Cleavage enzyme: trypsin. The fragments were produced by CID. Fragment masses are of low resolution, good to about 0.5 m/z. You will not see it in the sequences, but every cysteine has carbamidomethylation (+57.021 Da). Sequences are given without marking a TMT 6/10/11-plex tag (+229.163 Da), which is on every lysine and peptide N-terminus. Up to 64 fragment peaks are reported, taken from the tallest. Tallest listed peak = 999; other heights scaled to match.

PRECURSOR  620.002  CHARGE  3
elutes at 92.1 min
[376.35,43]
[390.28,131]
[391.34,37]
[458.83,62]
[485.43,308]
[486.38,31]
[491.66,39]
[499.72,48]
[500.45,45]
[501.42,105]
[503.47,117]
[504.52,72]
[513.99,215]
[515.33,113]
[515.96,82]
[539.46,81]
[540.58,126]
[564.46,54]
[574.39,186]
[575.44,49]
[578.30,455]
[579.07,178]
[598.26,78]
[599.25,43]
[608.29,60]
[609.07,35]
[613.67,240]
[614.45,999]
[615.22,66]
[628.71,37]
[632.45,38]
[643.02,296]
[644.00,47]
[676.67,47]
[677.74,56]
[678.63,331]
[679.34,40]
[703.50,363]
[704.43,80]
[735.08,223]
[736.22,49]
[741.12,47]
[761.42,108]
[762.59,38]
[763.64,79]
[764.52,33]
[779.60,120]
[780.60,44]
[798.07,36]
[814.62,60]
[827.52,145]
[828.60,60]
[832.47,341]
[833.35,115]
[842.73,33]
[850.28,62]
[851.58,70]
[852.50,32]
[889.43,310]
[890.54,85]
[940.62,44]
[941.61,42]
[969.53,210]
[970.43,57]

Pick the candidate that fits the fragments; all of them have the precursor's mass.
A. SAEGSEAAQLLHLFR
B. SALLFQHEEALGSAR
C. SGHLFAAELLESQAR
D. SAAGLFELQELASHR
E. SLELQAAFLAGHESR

B. Matched b and y fragment ions: 7 for A, 20 for B, 3 for C, 5 for D and 3 for E.

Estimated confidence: 99%
Fragment assignments: y4 = 390.28, y4+i = 391.34, y9^2 = 485.43, b3 = 501.42, y5 = 503.47, b7^2 = 513.99, y6 = 574.39, y6+i = 575.44, b8^2 = 578.30, b4 = 614.45, b9^2 = 643.02, b10^2 = 678.63, y7 = 703.50, y7+i = 704.43, b11^2 = 735.08, b5 = 761.42, b5+i = 762.59, y8 = 832.47, y8+i = 833.35, y9 = 969.53, y9+i = 970.43